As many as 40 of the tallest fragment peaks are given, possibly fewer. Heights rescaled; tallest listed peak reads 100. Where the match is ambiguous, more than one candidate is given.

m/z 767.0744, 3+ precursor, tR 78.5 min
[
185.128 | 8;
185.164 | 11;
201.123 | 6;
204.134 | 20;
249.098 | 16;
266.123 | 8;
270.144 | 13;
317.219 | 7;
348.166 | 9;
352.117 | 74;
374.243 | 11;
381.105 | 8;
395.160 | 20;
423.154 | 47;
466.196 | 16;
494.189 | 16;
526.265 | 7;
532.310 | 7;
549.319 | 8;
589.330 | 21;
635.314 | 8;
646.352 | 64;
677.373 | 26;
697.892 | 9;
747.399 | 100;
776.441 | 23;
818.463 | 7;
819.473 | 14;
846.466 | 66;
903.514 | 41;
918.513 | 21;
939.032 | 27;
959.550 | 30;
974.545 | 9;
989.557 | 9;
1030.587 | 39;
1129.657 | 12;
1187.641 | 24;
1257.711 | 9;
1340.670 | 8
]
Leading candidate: SC(triox)LAAGLLQHQVAIVTGGGTGIGK
P(correct): 85%
Chemical formula: C97H167N29O33S
Calculated mass: 2298.2002 Da
Precursor error: +0.5 ppm
Share of listed intensity explained: 79%
Cleavages seen: 17 of 23
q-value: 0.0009
Taxon: Bos taurus
Precursor neutral mass: 2298.201 Da
Stretches of unproven order: S1-L3, G6-L7, L8-Q9, G19-T20, G23-K24
Ions assigned: 204.134 = y_2; 317.219 = y_3; 374.243 = y_4; 532.310 = y_6; 589.330 = y_7; 646.352 = y_8; 747.399 = y_9; 846.466 = y_10; 959.550 = y_11; 1030.587 = y_12; 1129.657 = y_13; 1257.711 = y_14; 697.892 = y_15²⁺; 818.463 = y_17²⁺; 903.514 = y_19²⁺; 939.032 = y_20²⁺; 974.545 = y_21²⁺; 352.117 = b_3; 423.154 = b_4; 494.189 = b_5; 635.314 = b_12²⁺; 1340.670 = b_13; 395.160 = a_4; 466.196 = a_5; 185.128 = int(LA); 201.123 = int(VT); 266.123 = int(QH)

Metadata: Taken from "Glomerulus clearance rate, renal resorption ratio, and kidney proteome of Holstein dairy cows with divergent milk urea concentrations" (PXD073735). Sample source (organism): Bos taurus. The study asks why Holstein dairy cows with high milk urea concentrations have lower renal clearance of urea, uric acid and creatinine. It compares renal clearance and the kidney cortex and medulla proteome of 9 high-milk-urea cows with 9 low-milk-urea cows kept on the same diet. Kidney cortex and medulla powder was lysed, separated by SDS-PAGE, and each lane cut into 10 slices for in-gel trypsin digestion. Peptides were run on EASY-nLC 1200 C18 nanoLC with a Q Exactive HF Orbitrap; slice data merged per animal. The sample: strain: German Holstein; material: kidney cortex and medulla; medium: total mixed ration, 15% crude protein. The digest was prepared with trypsin. Data were collected on Q Exactive HF.